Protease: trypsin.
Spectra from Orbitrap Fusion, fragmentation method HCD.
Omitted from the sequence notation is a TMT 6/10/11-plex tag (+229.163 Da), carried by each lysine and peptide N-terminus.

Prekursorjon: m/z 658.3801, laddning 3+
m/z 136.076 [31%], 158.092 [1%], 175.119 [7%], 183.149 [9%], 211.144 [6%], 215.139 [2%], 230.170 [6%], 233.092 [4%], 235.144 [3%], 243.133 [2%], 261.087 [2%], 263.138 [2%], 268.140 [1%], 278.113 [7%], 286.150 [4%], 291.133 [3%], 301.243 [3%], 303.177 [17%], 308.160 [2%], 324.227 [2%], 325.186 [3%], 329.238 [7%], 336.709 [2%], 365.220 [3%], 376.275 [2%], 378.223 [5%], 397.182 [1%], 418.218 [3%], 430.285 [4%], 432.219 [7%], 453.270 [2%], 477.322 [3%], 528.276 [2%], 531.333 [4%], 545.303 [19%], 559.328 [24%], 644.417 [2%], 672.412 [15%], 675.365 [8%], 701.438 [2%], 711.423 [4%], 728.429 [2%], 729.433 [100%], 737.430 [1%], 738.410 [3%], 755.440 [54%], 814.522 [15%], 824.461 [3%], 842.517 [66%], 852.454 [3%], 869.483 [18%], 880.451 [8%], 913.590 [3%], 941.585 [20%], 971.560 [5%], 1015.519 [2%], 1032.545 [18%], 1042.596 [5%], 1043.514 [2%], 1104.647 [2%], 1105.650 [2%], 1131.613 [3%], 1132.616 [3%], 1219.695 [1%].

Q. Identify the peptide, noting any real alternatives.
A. VTELGLVYNPILEQR
Probability correct: 0.99

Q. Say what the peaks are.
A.
b5	729.433
b6	842.517
y6	755.440
Y immonium	136.076
b3	559.328
b7	941.585
y4	545.303
y8	1032.545
y7	869.483
y2	303.177
b4	672.412
a6	814.522
internal PI-CO	183.149
y1	175.119
b1	329.238
internal YN	278.113
y3	432.219
cleaved tag	230.170
internal PI	211.144
y6(2+)	378.223
y2-NH3	286.150
b5-H2O	711.423
b2	430.285
a3	531.333
y6-NH3	738.410
y9 isotope	1132.616
internal VY-CO	235.144
y9	1131.613
internal NPI	325.186
y7-NH3	852.454
a1	301.243
a7	913.590
y4-NH3	528.276
internal PIL	324.227
a4	644.417
internal PILE	453.270
y8-NH3	1015.519
internal VY	263.138
internal EL	243.133
b8 isotope	1105.650
internal EL-CO	215.139
b8	1104.647
a5	701.438
y1-NH3	158.092
y6-H2O	737.430

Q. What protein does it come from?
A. Inositol-1-monophosphatase (Dmel\CG9391, Q7KTW5), residues 119 to 133.

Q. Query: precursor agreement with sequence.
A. That is an error of -0.6 ppm, since the calculated m/z is 658.3805.

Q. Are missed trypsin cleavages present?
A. No, none.

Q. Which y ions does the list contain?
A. y1, y2, y3, y4, y6, y7, y8 and y9.